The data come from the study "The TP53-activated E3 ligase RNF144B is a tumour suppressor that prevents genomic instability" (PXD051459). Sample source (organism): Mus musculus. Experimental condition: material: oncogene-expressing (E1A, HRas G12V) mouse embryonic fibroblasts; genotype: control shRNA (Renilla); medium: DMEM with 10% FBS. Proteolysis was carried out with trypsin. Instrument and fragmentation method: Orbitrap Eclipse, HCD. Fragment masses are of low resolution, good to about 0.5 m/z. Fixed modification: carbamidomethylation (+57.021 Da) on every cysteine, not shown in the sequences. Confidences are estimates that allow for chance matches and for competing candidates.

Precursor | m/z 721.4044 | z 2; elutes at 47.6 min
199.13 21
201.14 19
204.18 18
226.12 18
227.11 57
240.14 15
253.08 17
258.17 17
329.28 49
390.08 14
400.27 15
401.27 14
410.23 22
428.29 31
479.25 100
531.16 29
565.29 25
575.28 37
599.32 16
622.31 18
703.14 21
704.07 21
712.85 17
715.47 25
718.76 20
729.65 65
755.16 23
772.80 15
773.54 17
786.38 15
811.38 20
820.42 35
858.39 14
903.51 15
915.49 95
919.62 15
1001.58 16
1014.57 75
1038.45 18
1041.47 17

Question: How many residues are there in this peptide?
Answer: Its length is 15 residues.

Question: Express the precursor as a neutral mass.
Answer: 1440.794 Da, calculated as (m/z − 1.00728) × 2.

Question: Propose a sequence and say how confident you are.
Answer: {"VSAAVVGEPGVTVTR": "99%"}

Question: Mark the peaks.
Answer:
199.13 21 ?
201.14 19 ?
204.18 18 ?
226.12 18 ?
227.11 57 ?
240.14 15 b3-H2O+
253.08 17 ?
258.17 17 b3+
329.28 49 b4+
390.08 14 ?
400.27 15 a5+
401.27 14 ?
410.23 22 b5-H2O+
428.29 31 b5+
479.25 100 ?
531.16 29 ?
565.29 25 ?
575.28 37 y5+
599.32 16 ?
622.31 18 ?
703.14 21 ?
704.07 21 ?
712.85 17 ?
715.47 25 ?
718.76 20 ?
729.65 65 y7+
755.16 23 ?
772.80 15 ?
773.54 17 ?
786.38 15 ?
811.38 20 ?
820.42 35 ?
858.39 14 y8+
903.51 15 ?
915.49 95 y9+
919.62 15 ?
1001.58 16 ?
1014.57 75 y10+
1038.45 18 ?
1041.47 17 ?

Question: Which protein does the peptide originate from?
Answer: Transketolase (Tkt, P40142), residues 572 to 586.

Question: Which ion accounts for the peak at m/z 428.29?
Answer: m/z 428.29 is assigned as b5+, that is, the first 5 residues (VSAAV), charge 1+.

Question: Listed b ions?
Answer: b3, b4 and b5.

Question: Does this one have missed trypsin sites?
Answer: No.